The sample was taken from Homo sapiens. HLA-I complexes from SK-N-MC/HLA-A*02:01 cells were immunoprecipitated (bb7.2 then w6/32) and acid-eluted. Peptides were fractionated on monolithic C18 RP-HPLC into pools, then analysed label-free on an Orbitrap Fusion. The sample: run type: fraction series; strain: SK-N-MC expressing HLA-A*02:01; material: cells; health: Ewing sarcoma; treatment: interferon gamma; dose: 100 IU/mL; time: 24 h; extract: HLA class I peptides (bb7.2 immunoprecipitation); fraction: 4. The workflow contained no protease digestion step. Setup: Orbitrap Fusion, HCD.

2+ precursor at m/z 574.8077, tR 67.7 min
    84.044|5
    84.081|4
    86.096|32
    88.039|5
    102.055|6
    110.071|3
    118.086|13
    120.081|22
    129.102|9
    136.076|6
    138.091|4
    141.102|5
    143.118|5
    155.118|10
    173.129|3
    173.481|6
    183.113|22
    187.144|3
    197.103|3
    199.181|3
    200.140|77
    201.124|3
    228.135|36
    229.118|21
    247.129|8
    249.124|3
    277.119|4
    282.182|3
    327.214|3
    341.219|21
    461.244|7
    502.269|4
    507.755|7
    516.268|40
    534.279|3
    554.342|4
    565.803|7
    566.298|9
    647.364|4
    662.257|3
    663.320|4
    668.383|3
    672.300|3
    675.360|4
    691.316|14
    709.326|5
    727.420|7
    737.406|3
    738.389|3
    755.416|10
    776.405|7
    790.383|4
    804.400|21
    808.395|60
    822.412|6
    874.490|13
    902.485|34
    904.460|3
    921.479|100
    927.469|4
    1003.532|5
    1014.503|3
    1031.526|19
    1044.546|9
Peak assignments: {"y1 +V": 118.086, "y2 +E": 247.129, "y7": 808.395, "y8 +L": 921.479, "y8++": 461.244, "b2 +NL": 228.135, "b3 +L": 341.219, "b5 +GR": 554.342, "b6 +N": 668.383, "b7 +S": 755.416, "b8 +F": 902.485, "b9 +E": 1031.526, "b9++": 516.268, "y2-H2O": 229.118, "y7-H2O": 790.383, "y8-NH3": 904.460, "b7-H2O": 737.406, "b7-NH3": 738.389, "b9-NH3": 1014.503, "b9-NH3++": 507.755, "a2": 200.140, "a7": 727.420, "a8": 874.490, "a9": 1003.532, "parent-H2O++": 565.803, "parent-NH3++": 566.298, "int(FE-CO)": 249.124, "int(FE)": 277.119, "int(LGR)": 327.214, "immonium E-H2O": 84.044, "immonium L/I": 86.096, "immonium E": 102.055, "immonium F": 120.081}
What it could be:
1) NLLGRNSFEV (confidence 99%)
Modified residues: none; Error: +2.0 ppm; Share of listed intensity explained: 76%; Bonds covered: 7 of 9; Taxon: Homo sapiens; Precursor neutral mass: 1147.601 Da